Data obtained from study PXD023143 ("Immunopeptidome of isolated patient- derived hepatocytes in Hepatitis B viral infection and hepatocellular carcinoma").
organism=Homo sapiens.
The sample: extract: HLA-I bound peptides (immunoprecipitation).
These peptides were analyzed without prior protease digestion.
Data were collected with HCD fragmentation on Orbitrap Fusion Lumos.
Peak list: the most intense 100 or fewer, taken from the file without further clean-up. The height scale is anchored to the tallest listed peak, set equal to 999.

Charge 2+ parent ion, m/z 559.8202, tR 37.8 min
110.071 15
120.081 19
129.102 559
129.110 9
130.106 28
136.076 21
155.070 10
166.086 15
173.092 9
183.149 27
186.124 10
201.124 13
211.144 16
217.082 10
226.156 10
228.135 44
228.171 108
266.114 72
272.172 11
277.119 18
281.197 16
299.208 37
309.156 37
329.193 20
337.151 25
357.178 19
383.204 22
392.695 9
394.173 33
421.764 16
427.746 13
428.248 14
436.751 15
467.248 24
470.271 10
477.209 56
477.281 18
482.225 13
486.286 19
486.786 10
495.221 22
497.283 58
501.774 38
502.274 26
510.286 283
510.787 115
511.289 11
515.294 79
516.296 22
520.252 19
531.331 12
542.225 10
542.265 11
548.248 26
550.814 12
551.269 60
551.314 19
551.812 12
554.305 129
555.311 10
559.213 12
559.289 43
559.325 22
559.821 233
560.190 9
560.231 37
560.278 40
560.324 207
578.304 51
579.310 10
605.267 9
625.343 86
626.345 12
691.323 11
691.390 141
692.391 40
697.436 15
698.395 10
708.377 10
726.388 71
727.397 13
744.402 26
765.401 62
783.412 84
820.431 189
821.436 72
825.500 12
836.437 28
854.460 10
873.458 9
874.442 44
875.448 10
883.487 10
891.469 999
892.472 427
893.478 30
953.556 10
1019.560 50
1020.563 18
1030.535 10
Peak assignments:
166.086  y1 +F
578.304  y4 +RQQ
691.390  y5 +I
820.431  y6 +E
891.469  y7 +A
1019.560  y8 +K
510.286  y8++
228.171  b2 +VK
299.208  b3 +A
428.248  b4 +E
697.436  b6 +IR
825.500  b7 +Q
953.556  b8 +Q
477.281  b8++
277.119  y2-NH3
873.458  y7-H2O
874.442  y7-NH3
501.774  y8-NH3++
211.144  b2-NH3
281.197  b3-H2O
550.814  precursor-H2O++
559.821  precursor++
470.271  internal AEIR
120.081  imm F
502.274  y8-NH3++ isotope
510.787  y8++ isotope
511.289  y8++ 2nd isotope
579.310  y4 isotope
692.391  y5 isotope
821.436  y6 isotope
875.448  y7-NH3 isotope
892.472  y7 isotope
893.478  y7 2nd isotope
1020.563  y8 isotope
First choice: VKAEIRQQF
Assignment confidence: 99%
Mods: none
Chemical formula: C50H83N15O14
Theoretical neutral mass: 1117.6244 Da
Share of listed intensity explained: 56%
Backbone bonds with an ion: 8 of 8
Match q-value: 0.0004
From protein: Serine/threonine-protein phosphatase 2A 65 kDa regulatory subunit A beta isoform (PPP2R1B, P30154)
Species: Homo sapiens
Precursor neutral mass: 1117.626 Da